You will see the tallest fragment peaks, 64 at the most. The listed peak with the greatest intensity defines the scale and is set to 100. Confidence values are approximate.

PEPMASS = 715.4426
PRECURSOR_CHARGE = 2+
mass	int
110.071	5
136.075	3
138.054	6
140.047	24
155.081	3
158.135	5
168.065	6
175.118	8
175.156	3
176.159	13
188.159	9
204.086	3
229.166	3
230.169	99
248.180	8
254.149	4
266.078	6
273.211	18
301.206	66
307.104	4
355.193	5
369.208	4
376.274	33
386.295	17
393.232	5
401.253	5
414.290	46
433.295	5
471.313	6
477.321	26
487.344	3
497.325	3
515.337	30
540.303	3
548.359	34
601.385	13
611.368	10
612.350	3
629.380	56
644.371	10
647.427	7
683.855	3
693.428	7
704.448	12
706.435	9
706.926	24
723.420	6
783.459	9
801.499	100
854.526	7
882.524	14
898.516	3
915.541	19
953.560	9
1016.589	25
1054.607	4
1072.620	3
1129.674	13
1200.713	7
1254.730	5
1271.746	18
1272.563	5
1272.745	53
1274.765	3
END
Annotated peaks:
155.08	int PG
230.17	cleaved tag
254.15	int PGV
273.21	a1
301.21	b1
376.27	y1
386.30	a2
401.25	y6++
414.29	b2
477.32	y2
487.34	a3
497.33	b3-H2O
515.34	b3
548.36	y3
601.39	a4
611.37	b4-H2O
612.35	b4-NH3
629.38	b4
647.43	y4
704.45	y5
706.44	p-H2O++
706.93	p-NH3++
783.46	b6
801.50	y6
854.53	a7
882.52	b7
898.52	y7-NH3
915.54	y7
953.56	b8
1016.59	y8
1054.61	b9
1129.67	y9
Call: (tmt)-AITNPGVATK(tmt) 0.99
Modified residues: a TMT 6/10/11-plex tag on the N-terminus and a TMT 6/10/11-plex tag on K10
Chemical formula: C58[13C]8H114N14[15N]2O18
Bond coverage: 9 of 9
Taxon: Nematostella vectensis
Residues the ladder does not order: none

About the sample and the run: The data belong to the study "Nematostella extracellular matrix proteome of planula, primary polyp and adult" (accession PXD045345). Sample organism: Nematostella vectensis. Experimental condition: material: decellularized mesoglea (extracellular matrix). For digestion, trypsin was used. MS used: Q Exactive.